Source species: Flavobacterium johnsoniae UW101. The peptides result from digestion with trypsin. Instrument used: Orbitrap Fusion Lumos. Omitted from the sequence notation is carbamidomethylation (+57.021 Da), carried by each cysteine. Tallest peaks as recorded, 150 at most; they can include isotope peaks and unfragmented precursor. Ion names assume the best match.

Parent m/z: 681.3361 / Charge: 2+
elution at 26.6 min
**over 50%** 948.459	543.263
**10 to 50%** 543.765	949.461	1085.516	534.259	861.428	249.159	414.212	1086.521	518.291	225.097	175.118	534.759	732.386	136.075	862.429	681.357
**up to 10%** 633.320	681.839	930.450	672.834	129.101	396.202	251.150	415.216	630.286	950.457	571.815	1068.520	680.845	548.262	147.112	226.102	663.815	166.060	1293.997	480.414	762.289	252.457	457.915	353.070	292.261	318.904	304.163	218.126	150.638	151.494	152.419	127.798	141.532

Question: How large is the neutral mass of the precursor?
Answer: Computed: 1360.658 Da. Method: (m/z − 1.00728) × 2.

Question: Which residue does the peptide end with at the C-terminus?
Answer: R, that is, arginine.

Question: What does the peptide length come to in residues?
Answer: Number of residues: 11.

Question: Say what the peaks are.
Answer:
175.118,y1
304.163,y2
518.291,y4
633.320,y5
732.386,y6
861.428,y7
948.459,y8
1085.516,y9
543.263,y9^2
414.212,b3
630.286,b5
930.450,y8-H2O
534.259,y9-H2O^2
396.202,b3-H2O
249.159,a2
225.097,internal-HS
251.150,internal-IH
136.075,Y immonium
226.102,internal-HS isotope
415.216,b3 isotope
534.759,y9-H2O^2 isotope
543.765,y9^2 isotope
862.429,y7 isotope
949.461,y8 isotope
950.457,y8 2nd isotope
1086.521,y9 isotope

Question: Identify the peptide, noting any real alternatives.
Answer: YIHSEVDTLER 0.99

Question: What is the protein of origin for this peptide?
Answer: UvrABC system protein B (uvrB, A5FHX1), residues 473 to 483.

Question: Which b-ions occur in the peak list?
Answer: b3 and b5.